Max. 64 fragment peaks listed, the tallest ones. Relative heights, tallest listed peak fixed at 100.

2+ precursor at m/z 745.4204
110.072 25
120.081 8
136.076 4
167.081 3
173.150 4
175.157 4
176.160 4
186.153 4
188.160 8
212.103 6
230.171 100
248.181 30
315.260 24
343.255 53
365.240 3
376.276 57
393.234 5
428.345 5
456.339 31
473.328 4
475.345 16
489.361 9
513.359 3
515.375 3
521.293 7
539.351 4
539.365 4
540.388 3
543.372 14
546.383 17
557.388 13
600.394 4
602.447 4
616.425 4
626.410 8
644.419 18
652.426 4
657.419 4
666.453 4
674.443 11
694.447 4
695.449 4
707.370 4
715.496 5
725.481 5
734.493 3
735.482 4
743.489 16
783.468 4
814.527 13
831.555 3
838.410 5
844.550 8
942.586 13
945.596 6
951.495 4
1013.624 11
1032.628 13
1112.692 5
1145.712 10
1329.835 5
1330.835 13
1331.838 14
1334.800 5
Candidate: [+229.1629]-YQWMLYK[+229.1629]
Confidence: probable, 90%
Error: +3.9 ppm
Explained intensity: 28%
Bond coverage: 6 of 6
Source protein: Nesprin-3 (SYNE3, Q6ZMZ3)
Taxon: Homo sapiens
Neutral mass: 1488.826 Da
Order taken from the database: none
Fragment matches:
m/z 376.276: y1+ +K[+229.1629]
m/z 652.426: y3+ +LY
m/z 783.468: y4+ +M
m/z 393.234: b1+ +[+229.1629]-Y
m/z 521.293: b2+ +Q
m/z 707.370: b3+ +W
m/z 838.410: b4+ +M
m/z 951.495: b5+ +L
m/z 365.240: a1+
m/z 136.076: imm(Y)
m/z 230.171: intact tag
Another precursor seems to contribute: [+229.1629]-LLSTVAQAVK[+229.1629], 2+, precursor 744.48. Ions: b2+ 456.339, y2+ 475.345, b3+ 543.372, y3+ 546.383, b4+ 644.419, y4+ 674.443, b5+ 743.489, b6+ 814.527, y6+ 844.550, b7+ 942.586, y7+ 945.596, b8+ 1013.624, y8+ 1032.628, b9+ 1112.692, y9+ 1145.712

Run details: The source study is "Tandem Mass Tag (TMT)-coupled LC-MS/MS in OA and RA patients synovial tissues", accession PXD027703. The material is from Homo sapiens. Sample conditions: run type: fraction series; material: synovial tissue; mixed groups: rheumatoid arthritis pools and osteoarthritis pools; extract: high pH reversed-phase peptide fraction. The proteins were cleaved with trypsin. Acquired on Q Exactive with HCD.